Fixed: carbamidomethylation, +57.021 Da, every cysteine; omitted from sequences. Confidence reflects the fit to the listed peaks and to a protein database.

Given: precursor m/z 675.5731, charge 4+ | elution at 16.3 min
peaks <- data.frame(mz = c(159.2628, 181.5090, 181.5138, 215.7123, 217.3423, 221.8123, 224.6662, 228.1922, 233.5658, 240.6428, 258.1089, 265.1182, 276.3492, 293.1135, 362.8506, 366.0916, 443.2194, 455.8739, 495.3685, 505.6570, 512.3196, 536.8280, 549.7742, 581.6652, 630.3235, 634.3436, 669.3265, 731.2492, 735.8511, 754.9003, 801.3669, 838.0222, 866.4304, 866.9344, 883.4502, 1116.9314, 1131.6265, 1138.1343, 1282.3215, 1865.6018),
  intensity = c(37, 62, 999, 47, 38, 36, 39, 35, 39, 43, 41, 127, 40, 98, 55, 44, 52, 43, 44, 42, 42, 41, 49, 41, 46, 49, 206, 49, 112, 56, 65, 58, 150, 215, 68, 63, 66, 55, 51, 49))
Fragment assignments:
735.85,y15++
801.37,y16++ +M
443.22,b9++
549.77,b12++ +AAA
Proposed sequence: ELKGAEDAAAAAMGDDAGPGIESSRGPR
Assignment confidence: 0.60
Measured neutral mass: 2698.263 Da

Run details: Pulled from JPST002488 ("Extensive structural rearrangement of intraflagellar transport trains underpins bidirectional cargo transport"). Source species: Chlamydomonas reinhardtii. Sample details: strain: CC-4422 (dhc1b-3, mt+); genotype: dhc1b-3 temperature-sensitive dynein-2 heavy chain mutant; material: cilia; treatment: 34 °C for 10 hours, in situ DSSO cross-linking; medium: Tris-acetate-phosphate (TAP); extract: DSSO cross-linked peptides, size exclusion chromatography fraction; fraction: SEC A3. Digestion: trypsin. Data acquired on Orbitrap Eclipse.